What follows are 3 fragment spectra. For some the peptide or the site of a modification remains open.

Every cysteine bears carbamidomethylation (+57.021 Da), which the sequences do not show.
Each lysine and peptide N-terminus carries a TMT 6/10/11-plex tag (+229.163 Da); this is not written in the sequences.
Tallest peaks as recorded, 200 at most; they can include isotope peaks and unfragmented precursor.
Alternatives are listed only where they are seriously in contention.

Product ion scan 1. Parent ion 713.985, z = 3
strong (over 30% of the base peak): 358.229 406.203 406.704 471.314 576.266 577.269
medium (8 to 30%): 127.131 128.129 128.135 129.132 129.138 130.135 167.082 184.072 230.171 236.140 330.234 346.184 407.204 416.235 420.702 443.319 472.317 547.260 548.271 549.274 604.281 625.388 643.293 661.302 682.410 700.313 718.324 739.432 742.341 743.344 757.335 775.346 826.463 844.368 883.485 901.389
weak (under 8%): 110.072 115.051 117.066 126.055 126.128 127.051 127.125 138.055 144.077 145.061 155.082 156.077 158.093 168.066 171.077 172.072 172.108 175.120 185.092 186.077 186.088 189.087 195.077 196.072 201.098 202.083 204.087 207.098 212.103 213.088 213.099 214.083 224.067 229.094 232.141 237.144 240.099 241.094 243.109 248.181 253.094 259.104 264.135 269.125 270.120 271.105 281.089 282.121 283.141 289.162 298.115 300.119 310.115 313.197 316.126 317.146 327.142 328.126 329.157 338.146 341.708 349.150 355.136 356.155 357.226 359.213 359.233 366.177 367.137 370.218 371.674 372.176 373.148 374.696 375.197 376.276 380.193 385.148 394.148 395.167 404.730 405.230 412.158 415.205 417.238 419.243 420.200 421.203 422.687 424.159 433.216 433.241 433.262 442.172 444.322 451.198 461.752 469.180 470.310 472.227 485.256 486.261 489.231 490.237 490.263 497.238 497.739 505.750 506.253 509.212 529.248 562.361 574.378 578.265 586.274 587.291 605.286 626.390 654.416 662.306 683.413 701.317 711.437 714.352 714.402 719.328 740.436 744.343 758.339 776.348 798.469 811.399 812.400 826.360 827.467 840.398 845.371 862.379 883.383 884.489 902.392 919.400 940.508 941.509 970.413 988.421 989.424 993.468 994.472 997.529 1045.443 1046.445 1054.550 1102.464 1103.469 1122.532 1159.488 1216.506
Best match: QIPGGGSGGGGSGS[Phospho]GGGGGGSGGGR
Confidence: 0.65
Next best: QIPGGGSGGGGS[Phospho]GSGGGGGGSGGGR (prob. 0.30)
The peaks do not settle the modification site.
Annotation for the leading candidate: 471.314 = b_2 | 358.229 = b_1 | 775.346 = y_11 | 230.171 = intact tag | 661.302 = y_9 | 443.319 = a_2 | 718.324 = y_10 | 757.335 = y_11-H2O | 901.389 = y_13-H3PO4 | 128.135 = reporter ion | 739.432 = b_6 | 130.135 = reporter ion | 184.072 = internal GGS-H2O | 472.317 = b_2 iso1 | 604.281 = y_8 | 129.132 = reporter ion | 330.234 = a_1 | 129.138 = reporter ion | 346.184 = y_4 | 625.388 = b_4 | 682.410 = b_5 | 826.463 = b_7 | 844.368 = y_12-H3PO4 | 700.313 = y_10-H2O | 128.129 = reporter ion | 643.293 = y_9-H2O | 547.260 = y_7 | 883.485 = b_8 | 127.131 = reporter ion | 940.508 = b_9 | 988.421 = y_14-H3PO4 | 586.274 = y_8-H2O | 359.233 = b_1 iso1 | 127.125 = reporter ion | 490.237 = y_6 | 126.128 = reporter ion | 145.061 = internal GS | 175.120 = y_1 | 776.348 = y_11 iso1 | 212.103 = internal PGG | 997.529 = b_10 | 529.248 = y_7-H2O | 798.469 = a_7 | 158.093 = y_1-NH3 | 127.051 = internal GS-H2O | 1045.443 = y_15-H3PO4 | 902.392 = y_13-H3PO4 iso1 | 259.104 = internal GGGS | 269.125 = internal PGGG | 1102.464 = y_16-H3PO4 | 289.162 = y_3 | 472.227 = y_6-H2O | 202.083 = internal GGS | 451.198 = y_13-H3PO4^2 | 662.306 = y_9 iso1 | 115.051 = internal GG | 719.328 = y_10 iso1 | 155.082 = internal PG | 433.216 = y_5 | 845.371 = y_12-H3PO4 iso1 | 758.339 = y_11-H2O iso1 | 884.489 = b_8 iso1 | 172.072 = internal GGG | 740.436 = b_6 iso1 | 827.467 = b_7 iso1 | 1216.506 = y_18-H3PO4 | 701.317 = y_10-H2O iso1 | 1054.550 = b_11 | 1159.488 = y_17-H3PO4 | 711.437 = a_6 | 626.390 = b_4 iso1 | 605.286 = y_8 iso1 | 989.424 = y_14-H3PO4 iso1 | 941.509 = b_9 iso1 | 415.205 = y_5-H2O | 117.066 = internal GS-CO | 444.322 = a_2 iso1 | 232.141 = y_2 | 1046.445 = y_15-H3PO4 iso1 | 654.416 = a_5 | 356.155 = internal PGGGS | 229.094 = internal GGGG | 683.413 = b_5 iso1 | 422.687 = y_12-H3PO4^2 | 329.157 = y_4-NH3 | 1103.469 = y_16-H3PO4 iso1

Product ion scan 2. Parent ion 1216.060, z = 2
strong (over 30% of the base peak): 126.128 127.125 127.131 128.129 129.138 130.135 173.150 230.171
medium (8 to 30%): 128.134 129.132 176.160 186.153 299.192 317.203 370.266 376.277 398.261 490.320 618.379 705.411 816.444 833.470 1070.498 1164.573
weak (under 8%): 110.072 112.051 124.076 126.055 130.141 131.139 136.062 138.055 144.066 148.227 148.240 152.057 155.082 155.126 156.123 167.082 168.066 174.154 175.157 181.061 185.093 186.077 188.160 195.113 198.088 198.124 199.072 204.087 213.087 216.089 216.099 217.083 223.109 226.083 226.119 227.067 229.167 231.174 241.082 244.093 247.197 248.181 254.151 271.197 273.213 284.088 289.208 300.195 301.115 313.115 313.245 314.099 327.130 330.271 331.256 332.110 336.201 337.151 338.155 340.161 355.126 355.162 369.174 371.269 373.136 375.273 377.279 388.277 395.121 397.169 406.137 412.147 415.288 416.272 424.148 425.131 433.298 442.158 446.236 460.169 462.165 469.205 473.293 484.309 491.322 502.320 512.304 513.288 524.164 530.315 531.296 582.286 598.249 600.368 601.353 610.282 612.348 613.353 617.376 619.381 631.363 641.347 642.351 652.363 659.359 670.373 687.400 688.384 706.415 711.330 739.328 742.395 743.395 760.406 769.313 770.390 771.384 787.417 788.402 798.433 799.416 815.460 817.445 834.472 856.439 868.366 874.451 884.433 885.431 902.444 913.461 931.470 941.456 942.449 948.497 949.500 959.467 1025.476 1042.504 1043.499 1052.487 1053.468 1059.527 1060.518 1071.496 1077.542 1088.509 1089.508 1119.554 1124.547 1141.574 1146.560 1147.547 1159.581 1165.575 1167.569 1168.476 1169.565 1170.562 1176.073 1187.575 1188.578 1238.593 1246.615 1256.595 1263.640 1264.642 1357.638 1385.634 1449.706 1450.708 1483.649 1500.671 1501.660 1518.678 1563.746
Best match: S[Phospho]VNEENGEVSEDQSQNK
Confidence: 0.98
Annotation: 128.129 = reporter ion | 230.171 = intact tag | 127.131 = reporter ion | 130.135 = reporter ion | 126.128 = reporter ion | 127.125 = reporter ion | 129.138 = reporter ion | 128.134 = reporter ion | 129.132 = reporter ion | 376.277 = y_1 | 490.320 = y_2 | 833.470 = y_5 | 705.411 = y_4 | 398.261 = b_2-H3PO4 | 1070.498 = b_8-H3PO4 | 1164.573 = y_8 | 816.444 = y_5-NH3 | 618.379 = y_3 | 397.169 = b_1 | 512.304 = b_3-H3PO4 | 641.347 = b_4-H3PO4 | 948.497 = y_6 | 770.390 = b_5-H3PO4 | 884.433 = b_6-H3PO4 | 601.353 = y_3-NH3 | 941.456 = b_7-H3PO4 | 473.293 = y_2-NH3 | 1071.496 = b_8-H3PO4 iso1 | 1165.575 = y_8 iso1 | 1263.640 = y_9 | 231.174 = intact tag iso1 | 1060.518 = y_7-NH3 | 931.470 = y_6-NH3 | 1169.565 = b_9-H3PO4 | 815.460 = y_5-H2O | 834.472 = y_5 iso1 | 373.136 = internal NEE | 1077.542 = y_7 | 1449.706 = y_11 | 369.174 = a_1 | 1500.671 = b_12-H3PO4 | 739.328 = b_4 | 301.115 = internal ENG | 355.126 = internal NEE-H2O | 706.415 = y_4 iso1 | 817.445 = y_5-NH3 iso1 | 610.282 = b_3 | 1146.560 = y_8-H2O | 1147.547 = y_8-NH3 | 377.279 = y_1 iso1 | 1563.746 = y_12 | 332.110 = internal SED | 885.431 = b_6-H3PO4 iso1 | 687.400 = y_4-H2O | 1256.595 = b_10-H3PO4 | 1059.527 = y_7-H2O | 1385.634 = b_11-H3PO4 | 131.139 = reporter ion | 1264.642 = y_9 iso1 | 868.366 = b_5 | 949.500 = y_6 iso1 | 460.169 = internal SEDQ | 582.286 = a_3 | 491.322 = y_2 iso1 | 1170.562 = b_9-H3PO4 iso1 | 130.141 = reporter ion | 1246.615 = y_9-NH3 | 1501.660 = b_12-H3PO4 iso1 | 1450.708 = y_11 iso1 | 771.384 = b_5-H3PO4 iso1 | 314.099 = internal SED-H2O | 711.330 = a_4 | 688.384 = y_4-NH3 | 619.381 = y_3 iso1 | 642.351 = b_4-H3PO4 iso1 | 1168.476 = b_8 | 600.368 = y_3-H2O | 942.449 = b_7-H3PO4 iso1

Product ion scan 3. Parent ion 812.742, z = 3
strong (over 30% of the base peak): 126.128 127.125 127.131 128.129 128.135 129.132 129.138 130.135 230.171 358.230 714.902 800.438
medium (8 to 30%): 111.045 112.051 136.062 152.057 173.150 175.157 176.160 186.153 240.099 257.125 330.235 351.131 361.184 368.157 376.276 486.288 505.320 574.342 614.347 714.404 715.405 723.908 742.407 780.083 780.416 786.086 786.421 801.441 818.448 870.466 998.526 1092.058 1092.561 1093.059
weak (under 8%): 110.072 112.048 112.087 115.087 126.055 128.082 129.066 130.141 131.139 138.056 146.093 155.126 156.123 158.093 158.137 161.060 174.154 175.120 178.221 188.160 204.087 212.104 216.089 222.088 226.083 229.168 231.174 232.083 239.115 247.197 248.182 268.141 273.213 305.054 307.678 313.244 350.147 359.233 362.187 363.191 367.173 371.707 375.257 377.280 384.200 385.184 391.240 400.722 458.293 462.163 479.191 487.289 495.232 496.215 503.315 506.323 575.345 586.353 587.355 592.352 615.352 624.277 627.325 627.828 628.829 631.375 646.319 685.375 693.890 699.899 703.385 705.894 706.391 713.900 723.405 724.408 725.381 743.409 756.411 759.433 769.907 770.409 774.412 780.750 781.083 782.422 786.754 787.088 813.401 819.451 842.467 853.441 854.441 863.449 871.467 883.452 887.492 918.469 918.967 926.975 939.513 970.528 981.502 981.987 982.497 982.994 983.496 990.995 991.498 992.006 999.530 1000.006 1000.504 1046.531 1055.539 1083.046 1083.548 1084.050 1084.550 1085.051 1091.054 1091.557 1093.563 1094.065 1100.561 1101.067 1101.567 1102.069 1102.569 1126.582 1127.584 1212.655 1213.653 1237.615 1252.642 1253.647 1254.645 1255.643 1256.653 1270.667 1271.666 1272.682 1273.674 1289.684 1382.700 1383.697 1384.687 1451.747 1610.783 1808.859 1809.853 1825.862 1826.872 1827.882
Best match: QQQQQQQQQRPES[Phospho]EK
Confidence: 0.99
Annotation: 128.135 = reporter ion | 127.125 = reporter ion | 127.131 = reporter ion | 230.171 = intact tag | 128.129 = reporter ion | 126.128 = reporter ion | 129.138 = reporter ion | 130.135 = reporter ion | 129.132 = reporter ion | 358.230 = b_1 | 800.438 = y_5-H3PO4 | 486.288 = b_2 | 614.347 = b_3 | 330.235 = a_1 | 376.276 = y_1 | 780.416 = parent-H3PO4^3 iso1 | 742.407 = b_4 | 870.466 = b_5 | 714.404 = a_4 | 780.083 = parent-H3PO4^3 | 574.342 = y_3-H3PO4 | 801.441 = y_5-H3PO4 iso1 | 998.526 = b_6 | 505.320 = y_2 | 715.405 = a_4 iso1 | 458.293 = a_2 | 231.174 = intact tag iso1 | 780.750 = parent-H3PO4^3 iso2 | 586.353 = a_3 | 385.184 = internal QQQ | 1254.645 = b_8 | 615.352 = b_3 iso1 | 743.409 = b_4 iso1 | 871.467 = b_5 iso1 | 130.141 = reporter ion | 703.385 = y_4-H3PO4 | 1126.582 = b_7 | 487.289 = b_2 iso1 | 982.497 = b_14-H3PO4^2 iso1 | 359.233 = b_1 iso1 | 999.530 = b_6 iso1 | 131.139 = reporter ion | 769.907 = b_10^2 | 982.994 = b_14-H3PO4^2 iso2 | 1255.643 = b_8 iso1 | 842.467 = a_5 | 112.087 = R-NH3 immonium | 400.722 = y_5-H3PO4^2 | 781.083 = parent-H3PO4^3 iso3 | 377.280 = y_1 iso1 | 970.528 = a_6 | 853.441 = b_5-NH3 | 1383.697 = b_9 iso1 | 854.441 = b_5-NH3 iso1 | 770.409 = b_10^2 iso1 | 575.345 = y_3-H3PO4 iso1 | 1127.584 = b_7 iso1 | 1382.700 = b_9 | 981.502 = b_6-NH3 | 926.975 = y_13-H3PO4^2 | 983.496 = b_14-H3PO4^2 iso3 | 725.381 = b_4-NH3 | 981.987 = b_14-H3PO4^2 | 506.323 = y_2 iso1 | 1237.615 = b_8-NH3 | 1384.687 = b_9 iso2 | 1212.655 = y_8-H3PO4 | 587.355 = a_3 iso1 | 1256.653 = b_8 iso2 | 1213.653 = y_8-H3PO4 iso1

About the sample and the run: Derived from Mus musculus. The study examines signaling changes underlying beta-cell dysfunction in obese diabetic db/db mice and their recovery toward a normal phenotype when moved from a hyperglycemic to a euglycemic environment. Pancreatic islets from db/db and wild-type mice were profiled by TMT-based quantitative phosphoproteomics and sialylated N-glycopeptide proteomics. Islet proteins digested, TMT labeled, sequential TiO2 enrichment of phosphopeptides and formerly sialylated N-linked glycopeptides; LC-MS/MS on Orbitrap Fusion Lumos and Q Exactive HF.